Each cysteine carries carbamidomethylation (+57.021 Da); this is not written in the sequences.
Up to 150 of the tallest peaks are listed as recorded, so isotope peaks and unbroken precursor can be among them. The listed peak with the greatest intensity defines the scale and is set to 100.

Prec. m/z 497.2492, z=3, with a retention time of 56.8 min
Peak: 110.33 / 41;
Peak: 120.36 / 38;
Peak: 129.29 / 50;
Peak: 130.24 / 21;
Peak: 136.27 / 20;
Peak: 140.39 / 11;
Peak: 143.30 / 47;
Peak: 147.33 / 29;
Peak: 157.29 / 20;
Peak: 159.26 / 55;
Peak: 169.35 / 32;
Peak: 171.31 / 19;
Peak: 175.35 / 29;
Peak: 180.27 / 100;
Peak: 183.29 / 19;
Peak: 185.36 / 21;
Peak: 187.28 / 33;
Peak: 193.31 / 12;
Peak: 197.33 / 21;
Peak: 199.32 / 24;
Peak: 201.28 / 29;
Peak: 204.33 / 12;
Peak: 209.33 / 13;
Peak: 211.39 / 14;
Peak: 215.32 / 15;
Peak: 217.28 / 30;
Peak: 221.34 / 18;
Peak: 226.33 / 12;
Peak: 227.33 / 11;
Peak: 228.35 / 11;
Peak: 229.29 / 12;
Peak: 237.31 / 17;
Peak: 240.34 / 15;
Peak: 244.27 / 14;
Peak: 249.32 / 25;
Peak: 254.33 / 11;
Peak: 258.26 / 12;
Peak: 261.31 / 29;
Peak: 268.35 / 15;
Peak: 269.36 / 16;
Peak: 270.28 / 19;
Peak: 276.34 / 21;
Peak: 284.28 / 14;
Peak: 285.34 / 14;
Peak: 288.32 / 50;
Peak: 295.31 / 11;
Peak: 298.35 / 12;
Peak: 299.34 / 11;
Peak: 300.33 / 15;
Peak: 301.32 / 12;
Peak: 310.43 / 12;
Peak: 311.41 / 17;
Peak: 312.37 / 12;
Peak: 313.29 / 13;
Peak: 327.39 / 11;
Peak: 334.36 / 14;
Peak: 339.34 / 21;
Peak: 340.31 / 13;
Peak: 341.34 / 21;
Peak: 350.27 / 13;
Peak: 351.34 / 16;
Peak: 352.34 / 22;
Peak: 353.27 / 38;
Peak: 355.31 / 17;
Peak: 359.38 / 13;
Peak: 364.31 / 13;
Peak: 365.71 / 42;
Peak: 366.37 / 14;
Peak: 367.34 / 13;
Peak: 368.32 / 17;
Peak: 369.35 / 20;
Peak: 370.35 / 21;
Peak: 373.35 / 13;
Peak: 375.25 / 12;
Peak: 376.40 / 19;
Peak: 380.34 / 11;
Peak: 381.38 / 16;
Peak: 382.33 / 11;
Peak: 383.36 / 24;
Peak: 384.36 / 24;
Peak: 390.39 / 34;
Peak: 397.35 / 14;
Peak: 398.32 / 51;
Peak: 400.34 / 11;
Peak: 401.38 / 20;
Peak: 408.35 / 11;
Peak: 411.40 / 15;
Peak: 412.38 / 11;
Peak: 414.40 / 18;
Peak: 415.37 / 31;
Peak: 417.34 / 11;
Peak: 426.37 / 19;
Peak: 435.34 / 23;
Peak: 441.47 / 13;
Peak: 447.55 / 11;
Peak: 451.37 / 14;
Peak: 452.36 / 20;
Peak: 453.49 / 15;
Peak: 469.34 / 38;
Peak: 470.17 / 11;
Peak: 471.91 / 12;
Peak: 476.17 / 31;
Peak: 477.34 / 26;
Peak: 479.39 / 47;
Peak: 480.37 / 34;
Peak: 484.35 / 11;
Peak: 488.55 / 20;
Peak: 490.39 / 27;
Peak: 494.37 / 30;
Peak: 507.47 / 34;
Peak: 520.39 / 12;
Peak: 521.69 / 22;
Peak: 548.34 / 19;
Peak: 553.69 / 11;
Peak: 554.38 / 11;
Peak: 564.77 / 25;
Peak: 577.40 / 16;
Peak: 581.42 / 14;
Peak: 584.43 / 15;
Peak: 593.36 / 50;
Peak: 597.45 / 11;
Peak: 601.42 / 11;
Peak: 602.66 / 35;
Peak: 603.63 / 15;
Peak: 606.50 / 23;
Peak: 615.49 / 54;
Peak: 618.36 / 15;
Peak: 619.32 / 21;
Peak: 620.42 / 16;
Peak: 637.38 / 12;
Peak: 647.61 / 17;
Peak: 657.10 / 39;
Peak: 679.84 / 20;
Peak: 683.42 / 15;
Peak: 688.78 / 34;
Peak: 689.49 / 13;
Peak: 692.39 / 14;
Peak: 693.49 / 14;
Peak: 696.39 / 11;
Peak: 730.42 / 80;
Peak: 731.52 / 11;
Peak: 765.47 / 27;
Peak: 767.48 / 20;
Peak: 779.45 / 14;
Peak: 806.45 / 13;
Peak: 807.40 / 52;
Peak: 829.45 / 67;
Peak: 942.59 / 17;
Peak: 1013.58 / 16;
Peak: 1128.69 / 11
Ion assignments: 276.34 is y2+; 494.37 is y3+; 593.36 is y4+; 730.42 is y5+; 365.71 is y5++; 829.45 is y6+; 415.37 is y6++; 942.59 is y7+; 471.91 is y7++; 1013.58 is y8+; 507.47 is y8++; 1128.69 is y9+; 615.49 is y10++; 688.78 is y11++; 261.31 is b2+; 548.34 is b5+; 110.33 is imm(H); 731.52 is y5+ isotope
Match: IM(+15.99)TDAIVHVW(+31.99)EK
Conf.: very likely
Lower-ranked matches: none in contention
Modifications: oxidation on M2 and dioxidation on W10
Chemical formula: C66H104N16O21S
Calculated monoisotopic mass: 1488.7283 Da
Mass error: -1.7 ppm
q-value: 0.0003
Measured neutral mass: 1488.726 Da

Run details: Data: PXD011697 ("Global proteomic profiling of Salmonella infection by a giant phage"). The sample: organism: Salmonella enterica serovar Typhimurium; material: cells; medium: M9CA medium with glucose. Proteins were proteolysed with trypsin. Recorded on Orbitrap Fusion Lumos. Fragments were measured at unit resolution, so match them within 0.5 m/z.